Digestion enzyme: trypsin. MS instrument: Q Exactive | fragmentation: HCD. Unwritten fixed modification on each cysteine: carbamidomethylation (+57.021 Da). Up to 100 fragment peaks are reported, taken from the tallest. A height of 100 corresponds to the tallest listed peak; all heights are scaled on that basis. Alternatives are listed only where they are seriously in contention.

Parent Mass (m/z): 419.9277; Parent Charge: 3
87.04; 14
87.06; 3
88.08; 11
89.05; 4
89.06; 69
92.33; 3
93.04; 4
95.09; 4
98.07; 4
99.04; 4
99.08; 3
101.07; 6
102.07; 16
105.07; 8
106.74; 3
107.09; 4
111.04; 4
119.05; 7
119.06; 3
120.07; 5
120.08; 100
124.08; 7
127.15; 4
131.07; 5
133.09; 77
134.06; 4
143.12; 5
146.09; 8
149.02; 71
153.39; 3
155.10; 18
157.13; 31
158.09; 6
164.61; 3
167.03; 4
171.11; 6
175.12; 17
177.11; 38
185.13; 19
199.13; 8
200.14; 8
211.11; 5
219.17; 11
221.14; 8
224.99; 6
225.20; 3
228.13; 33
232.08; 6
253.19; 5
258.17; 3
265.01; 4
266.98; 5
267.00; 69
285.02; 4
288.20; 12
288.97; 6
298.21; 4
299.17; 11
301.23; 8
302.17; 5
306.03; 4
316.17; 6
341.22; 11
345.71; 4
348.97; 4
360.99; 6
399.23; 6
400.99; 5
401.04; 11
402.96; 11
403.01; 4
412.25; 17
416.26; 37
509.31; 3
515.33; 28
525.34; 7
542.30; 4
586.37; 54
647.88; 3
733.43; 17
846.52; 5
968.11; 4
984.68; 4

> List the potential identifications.
1. ALLNLFAVQLR - confident, 99%

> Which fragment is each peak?
87.06: immonium N | 101.07: immonium Q | 120.08: immonium F | 157.13: a(2) | 158.09: y(1)-NH3 | 175.12: y(1) | 185.13: b(2) | 258.17: y(4)^2 | 288.20: y(2) | 298.21: b(3) | 299.17: int. AVQ | 341.22: int. LLN | 399.23: y(3)-NH3 | 412.25: b(4) | 416.26: y(3) | 515.33: y(4) | 525.34: b(5) | 586.37: y(5) | 733.43: y(6) | 846.52: y(7)

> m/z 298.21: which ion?
That peak, m/z 298.21, is b(3): the first 3 residues (ALL), charge 1+.

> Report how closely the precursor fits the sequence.
Referenced to the computed m/z of 419.9274, the error is +0.6 ppm.